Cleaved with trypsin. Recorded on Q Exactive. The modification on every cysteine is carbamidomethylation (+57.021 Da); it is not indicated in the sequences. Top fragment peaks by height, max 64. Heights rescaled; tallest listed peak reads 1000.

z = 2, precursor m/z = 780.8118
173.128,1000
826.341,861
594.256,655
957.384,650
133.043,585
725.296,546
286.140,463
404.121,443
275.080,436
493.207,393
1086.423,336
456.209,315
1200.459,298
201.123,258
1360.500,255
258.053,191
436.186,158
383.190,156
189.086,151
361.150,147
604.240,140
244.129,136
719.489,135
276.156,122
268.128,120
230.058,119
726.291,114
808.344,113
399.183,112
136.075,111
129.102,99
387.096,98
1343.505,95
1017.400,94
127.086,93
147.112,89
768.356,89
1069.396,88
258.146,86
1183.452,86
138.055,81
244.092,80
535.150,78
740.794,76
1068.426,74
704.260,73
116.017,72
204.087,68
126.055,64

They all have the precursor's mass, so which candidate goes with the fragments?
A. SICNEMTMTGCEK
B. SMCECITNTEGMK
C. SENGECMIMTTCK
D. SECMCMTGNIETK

Answer: A
The b and y ion matches total 15 for A, 1 for B, 1 for C and 1 for D.

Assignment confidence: secure, 99%
Annotated peaks: 147.112 y1 +K, 276.156 y2 +E, 436.186 y3 +C, 493.207 y4 +G, 594.256 y5 +T, 725.296 y6 +M, 826.341 y7 +T, 957.384 y8 +M, 1086.423 y9 +E, 1200.459 y10 +N, 1360.500 y11 +C, 201.123 b2 +SI, 361.150 b3 +C, 604.240 b5 +NE, 1068.426 b9, 129.102 y1-H2O, 258.146 y2-H2O, 1069.396 y9-NH3, 1183.452 y10-NH3, 173.128 a2, 244.092 int NE, 275.080 int CN, 404.121 int CNE, 133.043 imm. C(cam)